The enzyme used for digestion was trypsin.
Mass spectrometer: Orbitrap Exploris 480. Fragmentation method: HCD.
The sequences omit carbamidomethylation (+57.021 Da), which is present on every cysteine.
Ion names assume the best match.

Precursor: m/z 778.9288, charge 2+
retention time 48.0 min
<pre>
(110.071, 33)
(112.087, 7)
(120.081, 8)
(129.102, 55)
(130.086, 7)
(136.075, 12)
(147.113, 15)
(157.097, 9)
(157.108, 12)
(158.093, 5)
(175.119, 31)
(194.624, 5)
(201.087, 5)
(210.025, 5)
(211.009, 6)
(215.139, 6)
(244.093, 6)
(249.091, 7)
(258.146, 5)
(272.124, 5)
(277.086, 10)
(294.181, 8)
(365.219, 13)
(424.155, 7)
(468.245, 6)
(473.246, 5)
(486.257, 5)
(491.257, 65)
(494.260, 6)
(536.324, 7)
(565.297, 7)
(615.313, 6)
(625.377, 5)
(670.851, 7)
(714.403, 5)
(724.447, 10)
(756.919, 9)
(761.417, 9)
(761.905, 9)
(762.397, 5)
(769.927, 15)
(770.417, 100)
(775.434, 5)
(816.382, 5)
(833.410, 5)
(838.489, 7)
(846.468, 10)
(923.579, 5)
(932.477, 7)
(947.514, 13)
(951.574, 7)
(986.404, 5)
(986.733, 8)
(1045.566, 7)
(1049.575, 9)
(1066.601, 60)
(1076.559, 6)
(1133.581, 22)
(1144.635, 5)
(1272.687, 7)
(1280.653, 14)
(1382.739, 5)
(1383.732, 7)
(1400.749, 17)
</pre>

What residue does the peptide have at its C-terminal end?
It is arginine (R).

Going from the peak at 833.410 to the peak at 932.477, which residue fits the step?
Gap of 99.067 observed, consistent with residue mass 99.068 for valine (V).

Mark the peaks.
175.119 → y1
491.257 → y4
833.410 → y7
932.477 → y8
1045.566 → y9
1144.635 → y10
1272.687 → y11
1400.749 → y12
625.377 → b5
724.447 → b6
838.489 → b7
951.574 → b8
1066.601 → b9
1382.739 → b12
157.108 → y1-H2O
158.093 → y1-NH3
473.246 → y4-H2O
816.382 → y7-NH3
1383.732 → y12-NH3
1049.575 → b9-NH3
923.579 → a8
769.927 → parent-H2O++
770.417 → parent-NH3++
244.093 → int(DQ)
112.087 → imm(R-NH3)

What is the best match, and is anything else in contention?
RQQVLVNIDQTSR
Probability: 0.99

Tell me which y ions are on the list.
y1, y4, y7, y8, y9, y10, y11 and y12.

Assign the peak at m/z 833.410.
Ion: y7. m/z: 833.410. Corresponds to the last 7 residues (NIDQTSR), charge 1+.

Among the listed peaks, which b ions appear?
b5, b6, b7, b8, b9 and b12.

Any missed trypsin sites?
Total missed: 1 (after R1).